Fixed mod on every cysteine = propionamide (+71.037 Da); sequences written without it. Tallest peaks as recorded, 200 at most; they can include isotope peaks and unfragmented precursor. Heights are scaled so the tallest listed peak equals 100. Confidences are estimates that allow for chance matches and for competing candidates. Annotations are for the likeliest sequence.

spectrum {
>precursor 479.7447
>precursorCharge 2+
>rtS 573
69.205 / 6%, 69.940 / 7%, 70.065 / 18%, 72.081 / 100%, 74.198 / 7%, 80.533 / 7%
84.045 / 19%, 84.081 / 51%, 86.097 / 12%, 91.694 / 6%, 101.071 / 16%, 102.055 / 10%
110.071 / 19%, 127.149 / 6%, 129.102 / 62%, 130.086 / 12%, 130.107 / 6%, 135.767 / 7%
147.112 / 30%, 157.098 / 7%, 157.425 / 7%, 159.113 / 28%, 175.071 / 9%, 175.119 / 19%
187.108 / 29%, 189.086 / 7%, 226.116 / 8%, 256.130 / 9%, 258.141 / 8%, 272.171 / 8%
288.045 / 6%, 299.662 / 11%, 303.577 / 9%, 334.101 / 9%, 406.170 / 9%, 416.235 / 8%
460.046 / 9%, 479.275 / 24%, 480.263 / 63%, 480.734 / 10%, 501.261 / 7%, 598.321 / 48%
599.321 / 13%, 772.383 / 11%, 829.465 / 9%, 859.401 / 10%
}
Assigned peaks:
- 147.112: y1 +K
- 501.261: y4 +PEQ
- 598.321: y5 +P
- 299.662: y5^2
- 772.383: y7 +SS
- 859.401: y8 +S
- 187.108: b2 +VS
- 129.102: y1-H2O
- 130.086: y1-NH3
- 258.141: y2-NH3
- 256.130: b3-H2O
- 159.113: a2
- 175.071: internal SS
- 70.065: P immonium
- 72.081: V immonium
- 84.045: E-H2O immonium
- 84.081: K-NH3 immonium
- 101.071: Q immonium
- 102.055: E immonium
- 130.107: y1-H2O iso1
- 599.321: y5 iso1
Suggested sequence: VSSSPPEQK
Probability correct: 98%
Lower-ranked matches: none close
Molecular formula: C40H67N11O16 | Precursor mass error: -2.0 ppm | Matched intensity: 64% | Bond coverage: 5 of 8 | Observed mass: 957.475 Da | Residues the ladder does not order: P6-Q8

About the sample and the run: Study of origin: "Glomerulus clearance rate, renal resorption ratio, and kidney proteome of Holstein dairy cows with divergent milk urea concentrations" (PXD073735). The origin of the sample is Bos taurus. The sample: strain: German Holstein; material: kidney cortex and medulla; medium: total mixed ration, 15% crude protein. The digestion used trypsin. MS instrument: Q Exactive HF.